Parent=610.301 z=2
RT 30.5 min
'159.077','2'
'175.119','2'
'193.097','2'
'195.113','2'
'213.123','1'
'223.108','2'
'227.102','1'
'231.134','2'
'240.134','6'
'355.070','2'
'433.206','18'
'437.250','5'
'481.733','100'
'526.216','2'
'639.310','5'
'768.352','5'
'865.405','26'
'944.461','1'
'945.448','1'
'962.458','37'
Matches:
#1 ASVPPESDVYR (0.99)
Elemental formula: C53H82N14O19
Cleavages seen: 7 of 10
Organism: Homo sapiens
Neutral mass: 1218.587 Da
Peak annotations: 481.733 y8²⁺, 962.458 y8, 865.405 y7, 433.206 y7²⁺, 240.134 b3-H2O, 639.310 y5, 768.352 y6, 437.250 y3, 526.216 internal-PPESD, 159.077 b2, 195.113 internal-PP, 175.119 y1, 227.102 internal-PE

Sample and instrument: Sample origin: Homo sapiens. For these spectra the fragmentation method was HCD.